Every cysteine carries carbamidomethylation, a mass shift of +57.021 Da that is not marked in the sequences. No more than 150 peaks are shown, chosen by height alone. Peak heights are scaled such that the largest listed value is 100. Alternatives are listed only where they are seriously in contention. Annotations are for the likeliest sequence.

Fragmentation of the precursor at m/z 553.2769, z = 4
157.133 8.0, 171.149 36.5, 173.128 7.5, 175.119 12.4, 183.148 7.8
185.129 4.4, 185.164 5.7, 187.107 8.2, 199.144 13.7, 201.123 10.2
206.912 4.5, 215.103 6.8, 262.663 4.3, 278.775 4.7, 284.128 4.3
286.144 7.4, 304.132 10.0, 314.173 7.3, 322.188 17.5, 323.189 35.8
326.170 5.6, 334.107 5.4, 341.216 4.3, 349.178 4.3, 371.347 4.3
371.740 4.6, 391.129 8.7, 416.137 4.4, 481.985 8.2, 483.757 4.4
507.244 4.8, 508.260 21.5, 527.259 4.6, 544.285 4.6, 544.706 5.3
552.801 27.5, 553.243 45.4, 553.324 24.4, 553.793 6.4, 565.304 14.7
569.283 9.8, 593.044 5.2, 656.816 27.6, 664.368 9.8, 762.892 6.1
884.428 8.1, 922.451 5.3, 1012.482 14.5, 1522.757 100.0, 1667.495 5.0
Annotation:
- y1, 175.119
- y4, 569.283
- y7, 884.428
- y9, 1012.482
- y12^2, 656.816
- y14, 1522.757
- y14^3, 508.260
- b2, 199.144
- b3, 314.173
- a2, 171.149
- int. AL-CO, 157.133
- int. LS-CO, 173.128
- int. AL, 185.129
- int. VD-CO, 187.107
- int. LS, 201.123
- int. VD, 215.103
- int. M(+15.99)GV, 304.132
- int. PID, 326.170
- int. DAM(+15.99), 334.107
- int. DAM(+15.99)G, 391.129
Shortlist:
1) VVDAM(+15.99)GVPIDGKGALSDHEQR (confidence 90%)
Modifications: oxidation on M5; Calculated mass: 2209.0797 Da; Explained intensity: 52%; Bond coverage: 8 of 20; Residues whose order the peaks leave open: A4-V7, P8-I9, D10-K12, G13-A14, L15-D17, H18-Q20

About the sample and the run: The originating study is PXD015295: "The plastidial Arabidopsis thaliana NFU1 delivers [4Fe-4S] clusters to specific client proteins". The sample analysed here came from Arabidopsis thaliana. Recorded for this sample: material: seedlings; time: 14 days; extract: anti-GFP co-immunoprecipitate. enzyme=trypsin. Source instrument: Q Exactive. Note that fragments of known charge are reported as if singly charged.